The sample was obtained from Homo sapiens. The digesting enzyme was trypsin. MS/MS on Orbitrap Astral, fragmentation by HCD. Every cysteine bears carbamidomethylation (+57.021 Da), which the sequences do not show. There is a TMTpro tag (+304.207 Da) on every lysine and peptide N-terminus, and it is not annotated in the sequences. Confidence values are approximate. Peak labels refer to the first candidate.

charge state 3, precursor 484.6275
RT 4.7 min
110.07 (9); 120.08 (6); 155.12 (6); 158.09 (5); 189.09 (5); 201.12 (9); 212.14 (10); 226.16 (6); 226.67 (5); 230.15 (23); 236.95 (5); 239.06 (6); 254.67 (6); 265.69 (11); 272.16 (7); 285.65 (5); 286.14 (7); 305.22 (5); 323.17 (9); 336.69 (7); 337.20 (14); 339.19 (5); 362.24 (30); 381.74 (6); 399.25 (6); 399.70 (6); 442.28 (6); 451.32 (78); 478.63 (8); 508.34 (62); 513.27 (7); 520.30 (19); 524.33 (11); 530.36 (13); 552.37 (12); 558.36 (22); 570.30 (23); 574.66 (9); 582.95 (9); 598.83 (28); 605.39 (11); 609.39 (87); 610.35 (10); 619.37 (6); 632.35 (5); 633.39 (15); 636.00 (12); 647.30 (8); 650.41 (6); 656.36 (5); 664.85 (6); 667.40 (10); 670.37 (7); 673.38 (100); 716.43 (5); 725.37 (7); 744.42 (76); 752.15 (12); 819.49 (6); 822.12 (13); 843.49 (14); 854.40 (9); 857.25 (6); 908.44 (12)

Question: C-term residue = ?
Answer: K, lysine.

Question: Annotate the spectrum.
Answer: y1 +K at 451.32 | y1²⁺ at 226.16 | y2 +G at 508.34 | y2²⁺ at 254.67 | y3 +T at 609.39 | b1 +G at 362.24 | b3 +PV at 558.36 | b4 +D at 673.38 | b5 +A at 744.42 | b6 +V at 843.49 | y5-NH3²⁺ at 381.74 | a3 at 530.36 | precursor-H2O³⁺ at 478.63 | int(VT) at 201.12 | int(AVT) at 272.16

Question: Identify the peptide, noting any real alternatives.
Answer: GPVDAVTGK (prob. 99%)

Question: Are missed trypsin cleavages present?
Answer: Zero missed sites.

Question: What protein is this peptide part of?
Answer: Plexin-B3 (PLXNB3, Q9ULL4), residues 1488 to 1496.

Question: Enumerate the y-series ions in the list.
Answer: y1, y2 and y3.

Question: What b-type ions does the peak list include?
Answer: b1, b3, b4, b5 and b6.